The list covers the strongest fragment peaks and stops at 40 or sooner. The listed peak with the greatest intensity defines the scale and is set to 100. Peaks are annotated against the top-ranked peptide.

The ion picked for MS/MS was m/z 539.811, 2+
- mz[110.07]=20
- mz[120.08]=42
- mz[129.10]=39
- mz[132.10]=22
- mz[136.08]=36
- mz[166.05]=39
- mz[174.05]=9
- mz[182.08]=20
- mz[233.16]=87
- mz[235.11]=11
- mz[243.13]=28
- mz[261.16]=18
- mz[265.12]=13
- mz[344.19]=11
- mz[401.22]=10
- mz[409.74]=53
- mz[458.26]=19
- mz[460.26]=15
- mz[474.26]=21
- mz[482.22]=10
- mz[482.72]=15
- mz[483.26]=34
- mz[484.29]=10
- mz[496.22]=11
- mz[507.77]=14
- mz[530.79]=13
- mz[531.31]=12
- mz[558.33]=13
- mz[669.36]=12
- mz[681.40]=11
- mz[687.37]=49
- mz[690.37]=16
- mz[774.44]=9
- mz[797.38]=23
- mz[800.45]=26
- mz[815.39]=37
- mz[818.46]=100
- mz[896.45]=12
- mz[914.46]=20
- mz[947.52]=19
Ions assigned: 132.10 is y_1 +L | 690.37 is y_6 | 261.16 is b_2 +FI | 947.52 is b_8 | 474.26 is b_8²⁺ | 243.13 is y_2-H2O | 233.16 is a_2 | 120.08 is F immonium
Possible identities: {"FIKKTEAEL": 0.99}
Modifications: none; Calculated monoisotopic mass: 1077.6070 Da; Explained intensity: 26%; Precursor neutral mass: 1077.607 Da

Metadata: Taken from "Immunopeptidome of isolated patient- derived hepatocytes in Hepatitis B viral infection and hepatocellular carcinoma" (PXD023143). The sample under study is from Homo sapiens. Conditions of this sample: extract: HLA-I bound peptides (immunoprecipitation). The analysis was done without digesting the sample with a protease. Fragmentation by HCD; spectra measured on Orbitrap Fusion Lumos.